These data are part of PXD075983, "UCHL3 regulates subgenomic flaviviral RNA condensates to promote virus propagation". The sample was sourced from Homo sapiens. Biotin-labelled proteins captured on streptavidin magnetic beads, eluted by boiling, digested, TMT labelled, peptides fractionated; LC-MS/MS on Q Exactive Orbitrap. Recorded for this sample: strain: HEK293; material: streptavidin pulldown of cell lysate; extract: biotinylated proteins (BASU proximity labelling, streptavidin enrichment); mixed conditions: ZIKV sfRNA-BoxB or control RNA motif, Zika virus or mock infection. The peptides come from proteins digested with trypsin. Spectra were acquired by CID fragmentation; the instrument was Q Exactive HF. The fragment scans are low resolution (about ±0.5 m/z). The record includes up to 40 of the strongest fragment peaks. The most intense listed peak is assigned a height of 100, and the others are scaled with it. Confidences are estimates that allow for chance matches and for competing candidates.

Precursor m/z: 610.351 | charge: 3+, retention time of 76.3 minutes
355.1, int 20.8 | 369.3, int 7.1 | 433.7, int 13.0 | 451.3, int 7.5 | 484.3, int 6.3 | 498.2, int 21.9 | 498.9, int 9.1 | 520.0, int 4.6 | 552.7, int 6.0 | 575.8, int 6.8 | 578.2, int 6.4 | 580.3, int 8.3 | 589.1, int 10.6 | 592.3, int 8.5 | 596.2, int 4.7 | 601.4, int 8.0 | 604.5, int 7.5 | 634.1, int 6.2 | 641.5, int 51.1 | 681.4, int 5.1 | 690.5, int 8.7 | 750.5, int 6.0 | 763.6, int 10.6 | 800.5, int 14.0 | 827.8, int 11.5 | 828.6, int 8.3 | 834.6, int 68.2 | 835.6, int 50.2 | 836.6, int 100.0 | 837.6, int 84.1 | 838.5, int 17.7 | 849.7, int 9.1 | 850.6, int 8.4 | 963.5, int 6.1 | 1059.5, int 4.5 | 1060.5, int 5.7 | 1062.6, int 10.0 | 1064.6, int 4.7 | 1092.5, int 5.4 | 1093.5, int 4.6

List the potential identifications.
[+304.2071]-K[+304.2071]EEPSSIFQR
Match probability: 99%

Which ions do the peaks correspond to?
mz,ion
433.7,b2 2+
498.2,b3 2+
604.5,parent-H2O 3+
634.1,b6 2+
681.4,b7-H2O 2+
690.5,b7 2+
827.8,b9 2+
834.6,y7
963.5,y8

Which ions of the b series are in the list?
b2, b3, b6, b7 and b9.